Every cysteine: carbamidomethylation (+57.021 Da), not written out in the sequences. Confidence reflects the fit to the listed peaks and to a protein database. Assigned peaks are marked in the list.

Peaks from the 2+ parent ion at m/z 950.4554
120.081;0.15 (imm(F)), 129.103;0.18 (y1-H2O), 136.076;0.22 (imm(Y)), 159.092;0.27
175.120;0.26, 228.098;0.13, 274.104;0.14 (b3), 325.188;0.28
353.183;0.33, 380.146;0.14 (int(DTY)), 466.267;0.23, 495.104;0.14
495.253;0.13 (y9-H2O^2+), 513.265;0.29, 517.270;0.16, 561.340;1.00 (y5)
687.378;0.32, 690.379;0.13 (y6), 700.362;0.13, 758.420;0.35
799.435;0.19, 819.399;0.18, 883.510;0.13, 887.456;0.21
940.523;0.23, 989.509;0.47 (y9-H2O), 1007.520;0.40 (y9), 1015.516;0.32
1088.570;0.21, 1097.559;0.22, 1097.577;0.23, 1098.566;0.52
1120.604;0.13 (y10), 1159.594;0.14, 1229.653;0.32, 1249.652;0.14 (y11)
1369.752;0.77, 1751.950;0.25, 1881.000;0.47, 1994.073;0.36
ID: GDTYDVEIMSVEPGLFK
Assignment confidence: 90%
Modified residues: none | Elemental formula: C85H130N18O29S | Matched intensity: 30% | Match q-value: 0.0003 | Source protein: Cleft lip and palate transmembrane protein 1 (CLPTM1) (Tb10.70.5220, Q38BZ8) | Taxon: Trypanosoma brucei | Residues whose order the peaks leave open: G1-T3, Y4-V6, M9-V11, P13-K17

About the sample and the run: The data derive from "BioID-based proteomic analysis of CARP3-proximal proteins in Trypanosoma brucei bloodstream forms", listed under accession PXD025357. The sample material stems from Trypanosoma brucei. The digestion used trypsin. Instrument | Q Exactive. Processing: isotope clusters collapsed and converted to charge 1; other peaks left as measured.